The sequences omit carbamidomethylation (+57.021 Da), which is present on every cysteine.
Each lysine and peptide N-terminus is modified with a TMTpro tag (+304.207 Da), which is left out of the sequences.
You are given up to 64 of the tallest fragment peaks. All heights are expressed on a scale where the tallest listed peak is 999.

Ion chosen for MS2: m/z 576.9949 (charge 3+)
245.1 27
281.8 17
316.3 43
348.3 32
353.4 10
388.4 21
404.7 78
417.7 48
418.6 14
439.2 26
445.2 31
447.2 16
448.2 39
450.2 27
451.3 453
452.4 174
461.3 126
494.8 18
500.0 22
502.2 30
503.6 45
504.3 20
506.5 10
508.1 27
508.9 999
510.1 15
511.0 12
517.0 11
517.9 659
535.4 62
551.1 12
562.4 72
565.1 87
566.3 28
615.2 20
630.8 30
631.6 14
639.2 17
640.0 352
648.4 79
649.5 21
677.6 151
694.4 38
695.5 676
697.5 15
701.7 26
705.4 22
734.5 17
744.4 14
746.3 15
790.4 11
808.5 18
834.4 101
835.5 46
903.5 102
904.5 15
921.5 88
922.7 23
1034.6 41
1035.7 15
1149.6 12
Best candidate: VMIGESIDEK (prob. 0.99)
Modifications: only the fixed ones
Molecular formula: C63[13C]14H131N13[15N]4O24S
Calculated monoisotopic mass: 1727.9625 Da
Cleavages seen: 7 of 9
Protein match: Carbamoyl-phosphate synthase [ammonia], mitochondrial (Cps1, Q8C196)
Species: Mus musculus
Precursor neutral mass: 1727.963 Da
Residues whose order the peaks leave open: V1-M2, D8-E9
Peak labels: y1 = 451.3; y3 = 695.5; y3 2+ = 348.3; y5 2+ = 448.2; b2 = 535.4; b3 = 648.4; b4 = 705.4; b5 = 834.4; b5 2+ = 417.7; b6 = 921.5; b6 2+ = 461.3; b7 = 1034.6; b7 2+ = 517.9; b9 2+ = 640.0; y2-H2O = 562.4; b6-H2O = 903.5; b7-H2O 2+ = 508.9; b9-H2O 2+ = 630.8; a4 or y3-H2O = 677.6; y1 isotope = 452.4; b3 isotope = 649.5; b5 isotope = 835.5; b6-H2O isotope = 904.5; b6 isotope = 922.7; b7 isotope = 1035.7

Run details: Sample species: Mus musculus. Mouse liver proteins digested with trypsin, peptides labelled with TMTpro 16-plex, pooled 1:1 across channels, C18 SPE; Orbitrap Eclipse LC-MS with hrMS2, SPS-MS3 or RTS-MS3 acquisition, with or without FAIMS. Sample conditions: material: liver; mixed channels: liver from 8 mouse strains (129S1/SvImJ, A/J, C57BL/6J, CAST/EiJ, NOD/ShiLtJ, NZO/HlLtJ, PWK/PhJ, WSB/EiJ). Protease: trypsin. Mass spectrometer Orbitrap Eclipse, fragmentation CID. Fragment masses are of low resolution, good to about 0.5 m/z.